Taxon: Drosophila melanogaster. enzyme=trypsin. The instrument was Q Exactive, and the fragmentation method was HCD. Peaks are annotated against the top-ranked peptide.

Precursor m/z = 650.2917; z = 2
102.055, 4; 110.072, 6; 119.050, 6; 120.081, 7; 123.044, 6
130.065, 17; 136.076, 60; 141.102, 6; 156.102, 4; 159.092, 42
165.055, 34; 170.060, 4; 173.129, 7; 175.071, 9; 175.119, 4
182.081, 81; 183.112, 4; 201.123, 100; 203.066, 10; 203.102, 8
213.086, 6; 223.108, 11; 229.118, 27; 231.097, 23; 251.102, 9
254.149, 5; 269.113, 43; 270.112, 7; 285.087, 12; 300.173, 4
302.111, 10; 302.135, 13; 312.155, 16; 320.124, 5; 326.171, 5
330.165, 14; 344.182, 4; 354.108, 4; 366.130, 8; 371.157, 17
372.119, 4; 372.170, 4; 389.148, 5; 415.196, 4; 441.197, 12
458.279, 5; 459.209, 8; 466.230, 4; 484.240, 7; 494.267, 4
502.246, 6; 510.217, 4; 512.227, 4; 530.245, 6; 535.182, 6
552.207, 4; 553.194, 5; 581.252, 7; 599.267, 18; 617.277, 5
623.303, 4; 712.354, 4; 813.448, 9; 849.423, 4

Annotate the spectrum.
182.08 → y1 +Y
269.11 → y2 +S
229.12 → b2 +DI
330.17 → b3 +T
459.21 → b4 +E
530.25 → b5 +A
617.28 → b6 +S
251.10 → y2-H2O
366.13 → y3-H2O
552.21 → y4-H2O
312.16 → b3-H2O
441.20 → b4-H2O
599.27 → b6-H2O
712.35 → b7-H2O
201.12 → a2
175.07 → int(DS-CO)
203.07 → int(DS)
203.10 → int(TE-CO)
213.09 → int(TE-H2O)
231.10 → int(TE)
300.17 → int(IW)
302.11 → int(WD)
302.14 → int(TEA)
326.17 → int(ITE-H2O)
344.18 → int(ITE)
389.15 → int(WDS)
415.20 → int(IWD)
102.06 → imm. E
136.08 → imm. Y
159.09 → imm. W

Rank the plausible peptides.
* DITEASIWDSY, 0.99

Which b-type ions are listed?
b2, b3, b4, b5 and b6.